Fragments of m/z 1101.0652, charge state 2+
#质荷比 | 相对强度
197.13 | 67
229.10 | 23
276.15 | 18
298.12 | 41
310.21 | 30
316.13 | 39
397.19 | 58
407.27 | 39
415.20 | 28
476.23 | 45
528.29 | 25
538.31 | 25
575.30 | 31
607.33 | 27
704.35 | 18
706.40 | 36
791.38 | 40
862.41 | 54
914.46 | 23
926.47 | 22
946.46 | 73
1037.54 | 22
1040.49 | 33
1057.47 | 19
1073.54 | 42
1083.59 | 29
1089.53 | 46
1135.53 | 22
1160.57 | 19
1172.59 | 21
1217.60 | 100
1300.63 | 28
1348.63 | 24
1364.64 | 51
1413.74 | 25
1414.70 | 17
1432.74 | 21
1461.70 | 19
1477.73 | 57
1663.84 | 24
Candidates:
#1 (+26.02)-LGIPMSVLM(+15.99)GANIASEVAEEK, 85%
PTMs: an acetaldehyde adduct on the N-terminus and oxidation on M9 | Mass error: +1.8 ppm | Share of listed intensity explained: 70% | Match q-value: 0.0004 | Taxon: Mus musculus | Residues the ladder does not order: L1-G2, S6-V7, G10-A11, N12-I13, A18-E19, E20-K21
Peak identities: 1217.60 -> y12; 946.46 -> y18++; 197.13 -> b2; 1477.73 -> y14; 862.41 -> y8; 1364.64 -> y13; 1089.53 -> y10; 476.23 -> y4; 298.12 -> PMS-H2O internal; 791.38 -> y7; 407.27 -> b4; 316.13 -> PMS internal; 706.40 -> b7-H2O; 575.30 -> y5; 310.21 -> b3; 415.20 -> PMSV internal; 1300.63 -> y13-CH4SO; 607.33 -> b6-H2O; 528.29 -> PMSVL internal; 538.31 -> b5; 914.46 -> y18-CH4SO++; 229.10 -> PM internal; 276.15 -> y2; 704.35 -> y6

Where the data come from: Derived from Mus musculus. Sample details: strain: C57BL/6; material: jejunum enterocytes. Digest: trypsin. The technique used to fragment the peptides was HCD.